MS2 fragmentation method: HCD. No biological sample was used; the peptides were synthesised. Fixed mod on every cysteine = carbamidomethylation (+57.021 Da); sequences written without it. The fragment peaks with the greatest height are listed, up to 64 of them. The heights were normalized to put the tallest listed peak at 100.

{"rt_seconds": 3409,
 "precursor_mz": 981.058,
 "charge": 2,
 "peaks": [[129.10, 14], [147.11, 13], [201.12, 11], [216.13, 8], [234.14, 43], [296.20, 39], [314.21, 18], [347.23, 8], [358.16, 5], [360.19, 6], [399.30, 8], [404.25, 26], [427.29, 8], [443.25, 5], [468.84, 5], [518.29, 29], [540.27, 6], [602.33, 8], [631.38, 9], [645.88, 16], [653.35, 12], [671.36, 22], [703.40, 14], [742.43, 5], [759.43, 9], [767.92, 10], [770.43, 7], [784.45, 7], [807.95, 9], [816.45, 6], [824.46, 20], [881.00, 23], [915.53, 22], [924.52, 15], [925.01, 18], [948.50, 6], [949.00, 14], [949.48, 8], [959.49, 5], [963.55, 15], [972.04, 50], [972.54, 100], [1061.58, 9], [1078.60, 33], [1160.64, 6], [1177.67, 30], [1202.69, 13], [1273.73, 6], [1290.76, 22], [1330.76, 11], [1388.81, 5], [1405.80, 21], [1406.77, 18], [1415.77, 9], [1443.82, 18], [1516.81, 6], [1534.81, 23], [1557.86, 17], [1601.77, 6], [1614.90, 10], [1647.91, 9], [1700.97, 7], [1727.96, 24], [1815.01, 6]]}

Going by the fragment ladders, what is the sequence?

Since the precursor at m/z 981.058 has charge 2+, its neutral mass is 1960.101 Da.

The y ladder begins at 19.018 (water plus a proton) and is read from the C-terminus:
y1 147.11: +128.09 = K
y2 234.14: +87.03 = S
y3 347.23: +113.09 = L/I
y4 404.25: +57.02 = G
y5 518.29: +114.04 = N
y6 631.38: +113.09 = L/I
y7 759.43: +128.05 = Q
y8 915.53: +156.10 = R
y9 1078.60: +163.07 = Y
y10 1177.67: +99.07 = V
y11 1290.76: +113.09 = L/I
y12 1405.80: +115.04 = D
y14 1647.91: +242.11 = maybe E + L/I, or N + Q; order not shown
Last y ion to whole peptide (MH+): 313.20 = an unresolved gap

b fragments, read from the N-terminus, starting with one proton (1.007):
b2 201.12: +200.11 = maybe L/I + S, or T + V; order not shown
b3 314.21: +113.09 = L/I
b4 427.29: +113.08 = L/I
b6 671.36: +244.07 = maybe D + E, or M(+15.99) + P; order not shown
b7 784.45: +113.09 = L/I
b ion 1202.69: +418.24 = an unresolved gap
b ion 1330.76: +128.07 = Q
b ion 1614.90: +284.14 = maybe F + H, or Q + R; order not shown
b ion 1815.01: +200.11 = maybe L/I + S, or T + V; order not shown
From the last b ion up to MH+ less water: 128.09 = K

The complement of y 1405.80 lies 129.03 from b 427.29: E

Partial sequence: (200.11 Da)LLEDLVYRQLNGLSK. L is written for L/I.

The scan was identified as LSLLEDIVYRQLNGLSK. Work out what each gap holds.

200.11: LS, 200.116 by calculation
Its calculated mass is 1960.099 Da, and the precursor gives 1960.101.

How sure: 99%
Peak identities: y1 +K 147.11, y2 +S 234.14, y3 +L 347.23, y4 +G 404.25, y5 +N 518.29, y6 +L 631.38, y7 +Q 759.43, y8 +R 915.53, y9 +Y 1078.60, y10 +V 1177.67, y11 +I 1290.76, y11 2+ 645.88, y12 +D 1405.80, y12 2+ 703.40, y13 +E 1534.81, y13 2+ 767.92, y14 +L 1647.91, y14 2+ 824.46, y15 2+ +L 881.00, y16 2+ +S 924.52, b2 +LS 201.12, b3 +L 314.21, b4 +L 427.29, b6 +ED 671.36, b7 +I 784.45, b10 +VYR 1202.69, b11 +Q 1330.76, b12 +L 1443.82, b13 +N 1557.86, b14 +G 1614.90, b14 2+ 807.95, b15 +L 1727.96, b16 +S 1815.01, y1-H2O 129.10, y2-H2O 216.13, y9-NH3 1061.58, y10-NH3 1160.64, y11-NH3 1273.73, y13-H2O 1516.81, b3-H2O 296.20, b6-H2O 653.35, b13-H2O 2+ 770.43, a4 399.30, precursor-H2O 2+ 972.04, precursor-NH3 2+ 972.54, int. LED 358.16, int. SLLE 443.25